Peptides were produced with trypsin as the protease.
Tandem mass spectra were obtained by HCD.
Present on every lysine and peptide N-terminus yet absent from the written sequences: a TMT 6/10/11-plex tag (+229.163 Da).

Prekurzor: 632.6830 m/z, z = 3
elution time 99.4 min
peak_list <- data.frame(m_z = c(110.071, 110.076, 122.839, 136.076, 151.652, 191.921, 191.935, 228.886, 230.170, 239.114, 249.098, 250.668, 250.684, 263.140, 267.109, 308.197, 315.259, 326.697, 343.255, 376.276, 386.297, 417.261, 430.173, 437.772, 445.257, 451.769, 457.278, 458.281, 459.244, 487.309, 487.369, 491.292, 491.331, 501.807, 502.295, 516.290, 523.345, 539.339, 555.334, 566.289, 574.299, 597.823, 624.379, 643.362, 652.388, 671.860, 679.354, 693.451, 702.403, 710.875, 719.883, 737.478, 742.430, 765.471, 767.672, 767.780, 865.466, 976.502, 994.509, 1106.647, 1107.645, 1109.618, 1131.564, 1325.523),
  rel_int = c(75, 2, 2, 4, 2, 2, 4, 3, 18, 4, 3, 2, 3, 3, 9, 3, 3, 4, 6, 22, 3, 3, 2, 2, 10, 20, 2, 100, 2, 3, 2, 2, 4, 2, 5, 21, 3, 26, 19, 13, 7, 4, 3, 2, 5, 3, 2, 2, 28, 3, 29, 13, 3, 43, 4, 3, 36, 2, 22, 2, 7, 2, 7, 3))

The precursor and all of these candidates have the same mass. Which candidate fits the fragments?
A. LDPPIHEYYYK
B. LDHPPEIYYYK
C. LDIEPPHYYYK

(A)
The b and y ion matches total 17 for A, 10 for B and 10 for C.

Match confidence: 0.99
Identified fragments:
ion	m/z
imm. H	110.071
imm. Y	136.076
intact tag	230.170
int(HE-CO)	239.114
int(HE-H2O)	249.098
int(HE)	267.109
int(PPI)	308.197
a(1)+	315.259
b(1)+	343.255
y(1)+	376.276
int(HEY)	430.173
int(PPIH)	445.257
b(6)++	451.769
b(2)+	458.281
b(7)++	516.290
y(2)+	539.339
b(3)+	555.334
y(6)++	566.289
int(PPIHE)	574.299
b(8)++	597.823
b(4)+	652.388
b(9)++	679.354
y(3)+	702.403
y(9)-H2O++	710.875
y(9)++	719.883
a(5)+	737.478
b(5)+	765.471
y(4)+	865.466
y(5)-H2O+	976.502
y(5)+	994.509
y(6)+	1131.564